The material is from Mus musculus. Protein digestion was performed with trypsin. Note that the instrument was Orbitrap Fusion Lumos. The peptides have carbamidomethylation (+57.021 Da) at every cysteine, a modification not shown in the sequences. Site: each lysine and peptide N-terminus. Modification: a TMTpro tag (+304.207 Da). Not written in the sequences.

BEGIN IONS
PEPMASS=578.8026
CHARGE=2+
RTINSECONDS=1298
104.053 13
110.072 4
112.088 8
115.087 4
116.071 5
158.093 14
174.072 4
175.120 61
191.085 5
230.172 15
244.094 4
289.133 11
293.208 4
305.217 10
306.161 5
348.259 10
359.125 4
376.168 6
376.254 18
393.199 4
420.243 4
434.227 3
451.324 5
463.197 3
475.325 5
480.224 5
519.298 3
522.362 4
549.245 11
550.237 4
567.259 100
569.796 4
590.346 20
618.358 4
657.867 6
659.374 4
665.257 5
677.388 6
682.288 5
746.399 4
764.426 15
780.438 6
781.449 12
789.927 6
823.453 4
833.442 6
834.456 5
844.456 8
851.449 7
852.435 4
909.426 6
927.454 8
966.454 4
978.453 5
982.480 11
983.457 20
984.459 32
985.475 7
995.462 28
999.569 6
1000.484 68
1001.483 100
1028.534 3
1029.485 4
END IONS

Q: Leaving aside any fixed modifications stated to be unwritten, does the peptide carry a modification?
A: No modification to report.

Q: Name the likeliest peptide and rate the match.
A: AVDSSSMR
Estimated probability: 0.99

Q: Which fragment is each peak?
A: y1 = 175.120, y2 = 306.161, y3 = 393.199, y4 = 480.224, y5 = 567.259, y6 = 682.288, b1 = 376.254, b2 = 475.325, b3 = 590.346, b4 = 677.388, b5 = 764.426, b6 = 851.449, b7 = 982.480, y1-NH3 = 158.093, y2-NH3 = 289.133, y3-NH3 = 376.168, y4-NH3 = 463.197, y5-H2O = 549.245, y5-NH3 = 550.237, y6-NH3 = 665.257, b4-H2O = 659.374, b5-H2O = 746.399, b6-H2O = 833.442, a1 = 348.259, a6 = 823.453, parent-H2O++ = 569.796, M immonium = 104.053, R-NH3 immonium = 112.088, tag ion = 305.217

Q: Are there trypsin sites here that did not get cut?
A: None present.

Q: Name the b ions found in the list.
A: b1, b2, b3, b4, b5, b6 and b7.

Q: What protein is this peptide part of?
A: Transcription elongation regulator 1 (Tcerg1, Q8CGF7), residues 831 to 838.

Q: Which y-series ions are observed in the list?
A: y1, y2, y3, y4, y5 and y6.